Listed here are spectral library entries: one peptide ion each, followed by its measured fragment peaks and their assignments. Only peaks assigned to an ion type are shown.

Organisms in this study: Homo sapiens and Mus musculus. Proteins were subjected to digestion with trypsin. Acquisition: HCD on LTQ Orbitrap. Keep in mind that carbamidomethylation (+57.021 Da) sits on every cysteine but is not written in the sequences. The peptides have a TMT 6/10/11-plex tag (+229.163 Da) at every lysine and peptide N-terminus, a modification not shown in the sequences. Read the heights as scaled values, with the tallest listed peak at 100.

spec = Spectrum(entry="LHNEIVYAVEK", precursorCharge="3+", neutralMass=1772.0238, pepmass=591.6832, mz_values=[110.071, 136.075, 207.112, 226.082, 230.170, 235.107, 235.144, 240.661, 244.092, 263.139, 297.682, 315.259, 334.175, 343.255, 353.198, 353.690, 362.204, 376.277, 410.232, 418.745, 452.320, 460.279, 468.279, 480.315, 487.309, 505.320, 594.357, 604.388, 675.425, 695.404, 723.400, 808.489, 836.483, 838.488, 907.554, 935.552, 937.556], intensity_values=[3, 11, 3, 2, 21, 4, 2, 4, 2, 2, 33, 2, 2, 6, 1, 4, 100, 21, 2, 25, 2, 2, 6, 18, 4, 27, 7, 21, 19, 5, 27, 3, 12, 17, 1, 6, 6], annotation=["imm(H)", "imm(Y)", "int(YA-CO)", "int(NE-H2O)", "tag ion", "int(YA)", "int(VY-CO)", "b2++", "int(NE)", "int(VY)", "b3++", "a1", "int(VYA)", "b1", "b4-H2O++", "b4-NH3++", "b4++", "y1", "b5-NH3++", "b5++", "a2", "y6-H2O++", "b6++", "b2", "y2-H2O", "y2", "b3", "y3", "y4", "a4", "b4", "a5", "b5", "y5", "a6", "b6", "y6"])
Confidence in the match: 0.99

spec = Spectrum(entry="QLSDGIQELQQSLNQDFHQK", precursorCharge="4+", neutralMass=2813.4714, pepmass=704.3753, mz_values=[110.071, 120.081, 230.113, 230.170, 240.097, 242.149, 258.108, 321.200, 358.135, 358.228, 376.275, 471.312, 487.307, 504.334, 530.350, 558.344, 573.298, 629.840, 641.392, 673.369, 728.874, 730.392, 788.461, 792.906, 815.481, 843.476, 903.487, 971.534, 1031.545, 1100.577, 1145.589], intensity_values=[8, 8, 7, 27, 11, 8, 13, 9, 5, 17, 40, 18, 8, 40, 7, 9, 8, 6, 24, 37, 9, 100, 17, 8, 22, 45, 15, 16, 5, 19, 9], annotation=["imm(H)", "imm(F)", "int(QE-CO)", "tag ion", "int(QE-H2O)", "int(IQ)", "int(QE)", "y3++", "int(NQD)", "b1", "y1", "b2", "y2-NH3", "y2", "a3", "b3", "y7++", "y8++", "y3", "b4", "y10-NH3++", "b5", "y4", "y11-NH3++", "a6", "b6", "y5", "b7", "y6", "b8", "y7"])
Confidence in the match: 0.99

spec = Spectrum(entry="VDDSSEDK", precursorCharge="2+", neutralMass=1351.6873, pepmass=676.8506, mz_values=[230.170, 231.061, 301.244, 329.239, 376.277, 444.267, 491.304, 559.294, 602.335, 618.330, 620.346, 646.326, 667.847, 705.362, 707.378, 715.347, 733.357, 776.399, 794.410, 834.405, 844.390, 862.400, 909.437, 959.416, 977.427, 1006.453, 1024.464], intensity_values=[100, 2, 17, 14, 49, 29, 13, 56, 2, 4, 5, 9, 3, 6, 9, 2, 7, 3, 26, 7, 2, 9, 12, 3, 29, 2, 16], annotation=["tag ion", "int(DD)", "a1", "b1", "y1", "b2", "y2", "b3", "y3-H2O", "a4", "y3", "b4", "precursor-H2O++", "a5", "y4", "b5-H2O", "b5", "y5-H2O", "y5", "a6", "b6-H2O", "b6", "y6", "b7-H2O", "b7", "y7-H2O", "y7"])
Confidence in the match: 0.99

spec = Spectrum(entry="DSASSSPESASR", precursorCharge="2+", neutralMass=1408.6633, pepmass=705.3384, mz_values=[112.087, 158.092, 159.076, 175.119, 199.107, 227.102, 230.170, 245.124, 296.124, 314.134, 333.187, 345.197, 404.234, 420.219, 432.229, 475.271, 503.266, 590.298, 629.287, 646.313, 649.334, 659.319, 677.329, 696.331, 733.345, 736.366, 746.351, 764.361, 820.377, 907.408, 962.460, 978.445, 990.455, 1047.467, 1065.477], intensity_values=[7, 16, 6, 46, 7, 16, 100, 17, 15, 19, 6, 30, 8, 29, 18, 9, 17, 20, 12, 18, 10, 12, 24, 14, 7, 19, 24, 48, 10, 9, 7, 13, 14, 11, 54], annotation=["imm(R-NH3)", "y1-NH3", "int(SA)", "y1", "int(PE-CO)", "int(PE)", "tag ion", "y2-NH3", "int(SPE-H2O)", "int(SPE)", "y3", "b1", "a2", "y4", "b2", "a3", "b3", "b4", "y6-NH3", "y6", "a5", "b5-H2O", "b5", "precursor-H2O++", "y7", "a6", "b6-H2O", "b6", "y8", "y9", "a8", "y10", "b8", "y11-H2O", "y11"])
Confidence in the match: 0.99